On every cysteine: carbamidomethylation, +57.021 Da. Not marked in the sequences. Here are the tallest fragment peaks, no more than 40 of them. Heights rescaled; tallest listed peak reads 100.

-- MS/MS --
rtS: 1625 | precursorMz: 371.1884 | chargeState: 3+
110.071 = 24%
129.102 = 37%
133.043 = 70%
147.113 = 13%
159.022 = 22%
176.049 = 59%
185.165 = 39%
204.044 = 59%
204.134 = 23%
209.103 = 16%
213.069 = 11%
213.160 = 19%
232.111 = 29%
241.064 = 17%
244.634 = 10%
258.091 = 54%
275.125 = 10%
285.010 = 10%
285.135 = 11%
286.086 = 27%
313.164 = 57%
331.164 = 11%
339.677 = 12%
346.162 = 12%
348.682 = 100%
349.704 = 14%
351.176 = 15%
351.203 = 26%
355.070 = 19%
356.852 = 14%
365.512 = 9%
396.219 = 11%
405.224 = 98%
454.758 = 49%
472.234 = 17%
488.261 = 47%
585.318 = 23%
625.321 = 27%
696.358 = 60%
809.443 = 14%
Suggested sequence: (+43.01)-CVLAHHFGK
Conf.: confident
Precursor mass error: +3.7 ppm; Share of listed intensity explained: 74%; Backbone bonds with an ion: 8 of 8; Source protein: Hemoglobin subunit beta (HBB, P68871); Protein positions: 113-121
Ion assignments:
| m/z | ion |
|---|---|
| 348.68 | y6²⁺ |
| 405.22 | y7²⁺ |
| 133.04 | imm(C(cam)) |
| 696.36 | y6 |
| 176.05 | a1 |
| 204.04 | b1 |
| 313.16 | y5²⁺ |
| 454.76 | y8²⁺ |
| 488.26 | y4 |
| 185.17 | int(VL-CO) |
| 129.10 | y1-H2O |
| 625.32 | y5 |
| 351.20 | y3 |
| 110.07 | imm(H) |
| 204.13 | y2 |
| 213.16 | int(VL) |
| 209.10 | int(AH) |
| 809.44 | y7 |
| 147.11 | y1 |
| 346.16 | int(AHH) |
| 285.14 | int(HF) |
| 244.63 | y4²⁺ |
| 275.13 | int(HH) |
| 365.51 | p-NH3³⁺ |

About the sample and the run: The sample material stems from Homo sapiens. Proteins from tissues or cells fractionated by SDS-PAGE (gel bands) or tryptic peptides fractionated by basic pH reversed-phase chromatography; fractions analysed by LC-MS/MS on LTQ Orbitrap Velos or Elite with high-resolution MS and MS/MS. Recorded for this sample: clinical group: histologically normal; time: adult; material: lung; extract: basic reversed-phase peptide fractionation; method: basic reversed-phase fractionation, LTQ Orbitrap Velos; fraction: 22. MS2 fragmentation method: HCD.